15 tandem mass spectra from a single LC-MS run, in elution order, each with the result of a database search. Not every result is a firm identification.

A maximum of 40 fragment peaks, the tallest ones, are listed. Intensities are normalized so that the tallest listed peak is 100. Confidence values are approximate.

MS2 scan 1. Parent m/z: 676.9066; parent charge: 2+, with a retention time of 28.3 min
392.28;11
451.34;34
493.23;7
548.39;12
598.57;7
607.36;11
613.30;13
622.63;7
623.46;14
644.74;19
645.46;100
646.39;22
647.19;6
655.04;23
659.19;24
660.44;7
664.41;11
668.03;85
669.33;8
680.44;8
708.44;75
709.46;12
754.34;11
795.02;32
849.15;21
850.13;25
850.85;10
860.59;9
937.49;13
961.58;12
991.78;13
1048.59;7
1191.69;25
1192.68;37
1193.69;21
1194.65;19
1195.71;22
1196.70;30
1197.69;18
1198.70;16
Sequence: [+304.2071]-STGGTPPK[+304.2071] (firm, 99%)
Molecular formula: C47[13C]14H103N11[15N]4O18; Theoretical neutral mass: 1351.7957 Da; Precursor mass error: +2.2 ppm; Backbone bonds with an ion: 6 of 7; Order not fixed by the main ion series: none
Peak labels: 451.34 y1; 548.39 y2; 645.46 y3; 860.59 y6; 961.58 y7; 392.28 b1; 493.23 b2; 607.36 b4; 708.44 b5; 680.44 a5; 668.03 prec-H2O++; 646.39 y3 M+1; 709.46 b5 M+1

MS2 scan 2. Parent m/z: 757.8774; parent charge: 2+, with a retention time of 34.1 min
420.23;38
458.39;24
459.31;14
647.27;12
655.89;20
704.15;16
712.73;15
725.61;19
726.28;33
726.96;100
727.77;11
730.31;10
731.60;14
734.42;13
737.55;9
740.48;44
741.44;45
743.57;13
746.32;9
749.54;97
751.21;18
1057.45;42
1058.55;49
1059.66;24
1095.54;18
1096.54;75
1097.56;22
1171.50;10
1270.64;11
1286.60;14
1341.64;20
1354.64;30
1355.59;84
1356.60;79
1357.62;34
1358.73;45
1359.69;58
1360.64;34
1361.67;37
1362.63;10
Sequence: [+304.2071]-DSSSSC[+57.0215]EIVAR (tentative, 60%)
Peak labels: 458.39 y4; 1095.54 y10; 420.23 b1; 1057.45 b7; 730.31 y6-NH3

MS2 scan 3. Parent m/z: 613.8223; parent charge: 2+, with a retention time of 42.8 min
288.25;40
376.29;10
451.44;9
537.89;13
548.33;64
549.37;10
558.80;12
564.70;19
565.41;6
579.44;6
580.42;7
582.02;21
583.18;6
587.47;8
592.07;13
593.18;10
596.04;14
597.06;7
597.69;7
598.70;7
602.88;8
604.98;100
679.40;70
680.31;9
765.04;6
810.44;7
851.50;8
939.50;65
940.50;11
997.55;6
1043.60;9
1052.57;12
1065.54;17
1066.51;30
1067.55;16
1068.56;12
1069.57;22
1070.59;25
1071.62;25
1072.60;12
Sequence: [+304.2071]-ATSDMELR (firm, 99%)
Molecular formula: C44[13C]7H88N12[15N]2O18S; Theoretical neutral mass: 1225.6297 Da; Precursor mass error: +0.3 ppm; Backbone bonds with an ion: 5 of 7; Order not fixed by the main ion series: T2-D4
Peak labels: 288.25 y2; 548.33 y4; 851.50 y7; 376.29 b1; 679.40 b4; 810.44 b5; 939.50 b6; 1052.57 b7; 604.98 prec-H2O++; 549.37 y4 M+1; 680.31 b4 M+1; 940.50 b6 M+1

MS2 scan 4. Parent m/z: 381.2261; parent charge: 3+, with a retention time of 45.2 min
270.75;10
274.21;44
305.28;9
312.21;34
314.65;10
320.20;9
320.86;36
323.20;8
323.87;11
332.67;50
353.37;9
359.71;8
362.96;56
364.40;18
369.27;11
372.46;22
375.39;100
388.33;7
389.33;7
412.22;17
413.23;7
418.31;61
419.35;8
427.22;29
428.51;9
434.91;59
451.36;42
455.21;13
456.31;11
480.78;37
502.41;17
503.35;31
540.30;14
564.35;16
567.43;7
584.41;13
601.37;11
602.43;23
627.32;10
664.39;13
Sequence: [+304.2071]-LPSLDHR (good, 95%)
Molecular formula: C44[13C]7H85N13[15N]2O14; Theoretical neutral mass: 1140.6576 Da; Precursor mass error: -1.0 ppm; Backbone bonds with an ion: 5 of 6; Order not fixed by the main ion series: H6-R7
Peak labels: 312.21 y2; 427.22 y3; 540.30 y4; 270.75 y4++; 627.32 y5; 314.65 y5++; 362.96 y6++; 418.31 b1; 602.43 b3; 584.41 b3-H2O; 375.39 prec-H2O+++; 419.35 b1 M+1

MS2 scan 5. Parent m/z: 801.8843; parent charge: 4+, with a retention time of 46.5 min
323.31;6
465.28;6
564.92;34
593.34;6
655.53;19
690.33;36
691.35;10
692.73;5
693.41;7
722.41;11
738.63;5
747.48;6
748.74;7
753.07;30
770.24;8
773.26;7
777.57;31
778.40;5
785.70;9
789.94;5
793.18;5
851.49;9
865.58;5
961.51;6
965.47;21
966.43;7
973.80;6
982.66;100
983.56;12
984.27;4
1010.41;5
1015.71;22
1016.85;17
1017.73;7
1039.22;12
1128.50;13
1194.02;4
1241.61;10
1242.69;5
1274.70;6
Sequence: [+304.2071]-C[+57.0215]QEENYLPSPC[+57.0215]QSGQK[+304.2071]PC[+57.0215]GSGGR (good, 90%)
Molecular formula: C119[13C]14H212N36[15N]4O45S3; Theoretical neutral mass: 3203.5043 Da; Precursor mass error: +1.2 ppm; Backbone bonds with an ion: 7 of 22; Order not fixed by the main ion series: Q2-E3, P8-K16, P17-R23
Peak labels: 690.33 y7; 982.66 y16++; 655.53 y16+++; 1039.22 y17++; 747.48 y18+++; 785.70 y19+++; 465.28 b1; 722.41 b3; 851.49 b4; 965.47 b5; 1128.50 b6; 564.92 b6++; 1241.61 b7; 753.07 y12-H2O++; 691.35 y7 M+1; 966.43 b5 M+1; 1242.69 b7 M+1

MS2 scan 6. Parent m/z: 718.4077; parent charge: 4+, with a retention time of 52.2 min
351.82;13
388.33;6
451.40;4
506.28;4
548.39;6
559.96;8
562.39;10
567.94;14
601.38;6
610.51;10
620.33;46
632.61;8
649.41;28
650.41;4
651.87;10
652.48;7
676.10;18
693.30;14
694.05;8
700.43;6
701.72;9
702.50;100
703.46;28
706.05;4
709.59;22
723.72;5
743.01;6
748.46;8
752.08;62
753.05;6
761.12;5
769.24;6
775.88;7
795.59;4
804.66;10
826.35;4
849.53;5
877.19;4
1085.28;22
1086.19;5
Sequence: [+304.2071]-QASGPSSAGATTTVSEK[+304.2071]PGPK[+304.2071] (firm, 99%)
Molecular formula: C105[13C]21H211N27[15N]6O41; Theoretical neutral mass: 2869.5967 Da; Precursor mass error: +1.7 ppm; Backbone bonds with an ion: 9 of 20; Order not fixed by the main ion series: Q1-P5, S6-A10, T12-V14, P18-G19
Peak labels: 451.40 y1; 548.39 y2; 702.50 y4; 351.82 y4++; 567.94 y5++; 632.61 y6++; 676.10 y7++; 826.35 y10++; 877.19 y11++; 709.59 y16+++; 559.96 b10++; 610.51 b11++; 804.66 b15++; 1085.28 b17++; 601.38 b11-H2O++; 752.08 b14-H2O++; 795.59 b15-H2O++; 620.33 a4; 651.87 b12-H2O++ or y14+++; 703.46 y4 M+1

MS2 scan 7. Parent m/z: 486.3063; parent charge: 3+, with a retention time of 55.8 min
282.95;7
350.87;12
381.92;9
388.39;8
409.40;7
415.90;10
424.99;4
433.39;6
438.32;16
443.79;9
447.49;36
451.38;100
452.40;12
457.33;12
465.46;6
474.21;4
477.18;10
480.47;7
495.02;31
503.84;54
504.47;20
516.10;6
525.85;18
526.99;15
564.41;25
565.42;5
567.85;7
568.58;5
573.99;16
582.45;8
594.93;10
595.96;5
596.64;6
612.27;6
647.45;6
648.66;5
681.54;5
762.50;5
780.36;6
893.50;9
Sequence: [+304.2071]-C[+57.0215]TLTLLK[+304.2071] (tentative, 40%) or [+304.2071]-EFQALIK[+304.2071] (speculative, 20%)
The evidence is split between these peptides.
Peak labels, taking the likeliest candidate: 451.38 y1; 564.41 y2; 282.95 y2++; 780.36 b4; 893.50 b5; 447.49 b5++; 503.84 b6++; 433.39 y1-H2O; 762.50 b4-H2O; 381.92 b4-H2O++; 495.02 b6-H2O++; 480.47 prec-H2O+++; 452.40 y1 M+1; 565.42 y2 M+1

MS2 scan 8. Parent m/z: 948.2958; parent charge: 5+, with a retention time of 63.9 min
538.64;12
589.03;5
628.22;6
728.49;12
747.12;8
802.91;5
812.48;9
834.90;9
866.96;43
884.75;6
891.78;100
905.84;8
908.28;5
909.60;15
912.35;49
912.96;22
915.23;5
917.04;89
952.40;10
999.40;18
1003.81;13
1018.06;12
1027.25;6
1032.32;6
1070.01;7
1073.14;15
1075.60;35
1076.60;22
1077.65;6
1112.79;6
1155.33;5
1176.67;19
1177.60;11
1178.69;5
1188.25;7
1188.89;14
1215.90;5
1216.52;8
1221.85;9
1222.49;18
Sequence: [+304.2071]-RPTEQQQPQPHHIPTSAPVYQQPQQQQVTPSYGGYK[+304.2071] (good, 90%)
Molecular formula: C198[13C]14H324N56[15N]4O63; Theoretical neutral mass: 4736.4345 Da; Precursor mass error: +1.7 ppm; Backbone bonds with an ion: 5 of 35; Order not fixed by the main ion series: R1-V19, Y20-V28, P30-S31, G33-K36
Peak labels: 728.49 y4; 891.78 y5; 1075.60 y7; 538.64 y7++; 1176.67 y8; 589.03 y8++; 812.48 b19+++; 1221.85 b29+++; 1076.60 y7 M+1; 1177.60 y8 M+1

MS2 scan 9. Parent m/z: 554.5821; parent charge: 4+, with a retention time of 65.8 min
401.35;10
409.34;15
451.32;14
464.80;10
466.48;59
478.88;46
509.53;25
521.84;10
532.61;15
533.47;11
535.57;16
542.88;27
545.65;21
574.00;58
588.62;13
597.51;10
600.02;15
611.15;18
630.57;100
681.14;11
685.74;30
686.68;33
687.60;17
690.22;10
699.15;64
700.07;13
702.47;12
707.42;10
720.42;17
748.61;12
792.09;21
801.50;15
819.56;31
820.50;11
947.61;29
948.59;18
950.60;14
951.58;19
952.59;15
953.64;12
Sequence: [+304.2071]-QSLSVHLEAEK[+304.2071]PLR (firm, 99%)
Molecular formula: C86[13C]14H169N23[15N]4O28; Theoretical neutral mass: 2214.2981 Da; Precursor mass error: +0.5 ppm; Backbone bonds with an ion: 7 of 13; Order not fixed by the main ion series: Q1-L3, A9-E10, K11-R14
Peak labels: 409.34 y4++; 509.53 y6++; 574.00 y7++; 630.57 y8++; 699.15 y9++; 466.48 y9+++; 748.61 y10++; 792.09 y11++; 720.42 b4; 819.56 b5; 478.88 b6++; 535.57 b7++; 600.02 b8++; 702.47 b4-H2O; 801.50 b5-H2O; 820.50 b5 M+1

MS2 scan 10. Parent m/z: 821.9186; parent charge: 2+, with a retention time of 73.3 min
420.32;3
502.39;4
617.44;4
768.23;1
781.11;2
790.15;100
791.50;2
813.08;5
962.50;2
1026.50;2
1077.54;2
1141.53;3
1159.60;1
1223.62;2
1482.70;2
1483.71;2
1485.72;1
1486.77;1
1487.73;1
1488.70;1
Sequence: [+304.2071]-DSLSM[+15.9949]GDDTLLR (good, 90%)
Molecular formula: C61[13C]7H116N16[15N]2O26S; Theoretical neutral mass: 1641.8204 Da; Precursor mass error: +1.3 ppm; Backbone bonds with an ion: 3 of 11; Order not fixed by the main ion series: S2-D7, T9-R12
Peak labels: 502.39 y4; 617.44 y5; 1223.62 y11; 420.32 b1; 1026.50 b7; 1141.53 b8; 813.08 prec-H2O++

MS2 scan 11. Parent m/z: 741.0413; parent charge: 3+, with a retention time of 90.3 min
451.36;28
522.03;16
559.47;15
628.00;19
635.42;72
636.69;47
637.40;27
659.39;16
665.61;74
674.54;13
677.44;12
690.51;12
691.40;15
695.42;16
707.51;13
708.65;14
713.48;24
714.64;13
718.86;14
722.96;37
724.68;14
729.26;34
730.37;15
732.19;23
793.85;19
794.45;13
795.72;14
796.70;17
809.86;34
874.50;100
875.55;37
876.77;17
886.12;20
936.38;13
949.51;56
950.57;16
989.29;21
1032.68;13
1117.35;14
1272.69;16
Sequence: [+304.2071]-AC[+57.0215]VPGC[+57.0215]PATEPSPASFLR (good, 90%)
Molecular formula: C90[13C]7H154N24[15N]2O29S2; Theoretical neutral mass: 2220.0992 Da; Precursor mass error: +1.3 ppm; Backbone bonds with an ion: 6 of 17; Order not fixed by the main ion series: A1-V3, P4-C6, P7-A8, T9-E10, P13-R18
Peak labels: 690.51 y6; 874.50 y8; 1272.69 y12; 636.69 y12++; 793.85 y15++; 635.42 b3; 949.51 b6; 559.47 b8++; 674.54 b10++; 722.96 b11++; 628.00 y12-H2O++; 665.61 b10-H2O++; 875.55 y8 M+1; 950.57 b6 M+1

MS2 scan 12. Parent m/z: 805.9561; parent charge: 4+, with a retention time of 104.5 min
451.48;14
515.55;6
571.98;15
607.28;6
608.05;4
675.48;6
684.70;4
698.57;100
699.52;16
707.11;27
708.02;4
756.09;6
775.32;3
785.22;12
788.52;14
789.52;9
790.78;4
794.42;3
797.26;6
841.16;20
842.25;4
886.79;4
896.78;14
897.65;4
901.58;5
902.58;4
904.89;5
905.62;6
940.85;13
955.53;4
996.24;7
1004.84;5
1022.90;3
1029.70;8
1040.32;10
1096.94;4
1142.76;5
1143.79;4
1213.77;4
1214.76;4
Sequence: [+304.2071]-QLEILQLAQAQGLDPPSHHFELK[+304.2071] (firm, 99%)
Molecular formula: C134[13C]14H236N34[15N]4O41; Theoretical neutral mass: 3219.7901 Da; Precursor mass error: +1.6 ppm; Backbone bonds with an ion: 10 of 22; Order not fixed by the main ion series: Q1-I4, G12-L13, P15-K23
Peak labels: 698.57 y9++; 756.09 y10++; 841.16 y12++; 940.85 y14++; 1040.32 y16++; 788.52 b4; 901.58 b5; 1029.70 b6; 1142.76 b7; 571.98 b7++; 1213.77 b8; 707.11 b10++; 451.48 y1 or b5++; 789.52 b4 M+1; 902.58 b5 M+1; 1143.79 b7 M+1; 1214.76 b8 M+1

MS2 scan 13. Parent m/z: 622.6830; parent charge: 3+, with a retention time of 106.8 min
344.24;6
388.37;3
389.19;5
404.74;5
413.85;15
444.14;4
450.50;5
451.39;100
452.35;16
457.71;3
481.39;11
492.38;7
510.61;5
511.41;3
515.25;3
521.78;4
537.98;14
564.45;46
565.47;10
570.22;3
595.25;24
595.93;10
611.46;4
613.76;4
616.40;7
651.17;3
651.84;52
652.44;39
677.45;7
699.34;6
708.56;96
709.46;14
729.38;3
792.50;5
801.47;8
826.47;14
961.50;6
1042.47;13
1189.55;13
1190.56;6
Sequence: [+304.2071]-FEGYC[+57.0215]IDLLK[+304.2071] (good, 90%) or [+304.2071]-FEGYC[+57.0215]LDLLK[+304.2071] (speculative, 10%)
The sequence fits with Ile and with Leu.
Molecular formula: C74[13C]14H138N14[15N]4O23S; Theoretical neutral mass: 1865.0254 Da; Precursor mass error: +0.9 ppm; Backbone bonds with an ion: 6 of 9; Order not fixed by the main ion series: F1-Y4
Peak labels, taking the likeliest candidate: 451.39 y1; 564.45 y2; 677.45 y3; 792.50 y4; 801.47 b4; 961.50 b5; 481.39 b5++; 537.98 b6++; 1189.55 b7; 595.25 b7++; 651.84 b8++; 708.56 b9++; 565.47 y2 M+1; 1190.56 b7 M+1

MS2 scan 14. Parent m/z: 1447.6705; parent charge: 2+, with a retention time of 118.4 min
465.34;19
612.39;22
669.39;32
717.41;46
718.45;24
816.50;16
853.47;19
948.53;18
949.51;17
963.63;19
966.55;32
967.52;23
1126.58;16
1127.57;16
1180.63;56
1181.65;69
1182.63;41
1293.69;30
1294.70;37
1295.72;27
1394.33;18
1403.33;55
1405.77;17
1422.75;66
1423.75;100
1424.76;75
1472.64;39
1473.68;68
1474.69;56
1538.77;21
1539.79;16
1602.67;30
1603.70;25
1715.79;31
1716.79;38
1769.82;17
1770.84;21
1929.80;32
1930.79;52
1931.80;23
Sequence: [+304.2071]-C[+57.0215]FGPSIC[+57.0215]C[+57.0215]ADELGC[+57.0215]FVGTAEALR (firm, 99%)
Molecular formula: C116[13C]7H193N31[15N]2O39S4; Theoretical neutral mass: 2893.3192 Da; Precursor mass error: +2.5 ppm; Backbone bonds with an ion: 12 of 22; Order not fixed by the main ion series: P4-S5, C8-D10, G13-C14, G17-R23
Peak labels: 717.41 y7; 816.50 y8; 963.63 y9; 1180.63 y11; 1293.69 y12; 1422.75 y13; 465.34 b1; 612.39 b2; 669.39 b3; 853.47 b5; 966.55 b6; 1126.58 b7; 1472.64 b10; 1405.77 y13-NH3; 948.53 b6-H2O; 718.45 y7 M+1; 967.52 b6 M+1

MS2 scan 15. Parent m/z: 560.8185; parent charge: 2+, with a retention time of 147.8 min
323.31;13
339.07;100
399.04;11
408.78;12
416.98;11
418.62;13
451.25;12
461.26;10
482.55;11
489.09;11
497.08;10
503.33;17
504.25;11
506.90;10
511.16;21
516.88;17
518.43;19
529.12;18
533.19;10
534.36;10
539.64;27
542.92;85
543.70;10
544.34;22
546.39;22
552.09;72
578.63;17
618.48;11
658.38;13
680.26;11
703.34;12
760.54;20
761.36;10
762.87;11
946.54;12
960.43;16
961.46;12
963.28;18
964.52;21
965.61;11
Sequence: [+304.2071]-LAEQAER (tentative, 55%)
Peak labels: 503.33 y4; 703.34 y6; 618.48 b3; 946.54 b6; 461.26 a2; 552.09 prec-H2O++

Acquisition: Organism(s): Rattus norvegicus. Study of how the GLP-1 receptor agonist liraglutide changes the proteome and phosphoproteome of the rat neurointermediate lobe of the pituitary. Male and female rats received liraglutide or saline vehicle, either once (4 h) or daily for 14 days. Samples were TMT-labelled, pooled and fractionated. Sample details: material: neurointermediate lobe of pituitary; strain: Sprague Dawley; fraction: 12. Proteins were cut into peptides with trypsin. MS instrument: Orbitrap Fusion Lumos | fragmentation: CID. Fragments were measured at unit resolution, so match them within 0.5 m/z.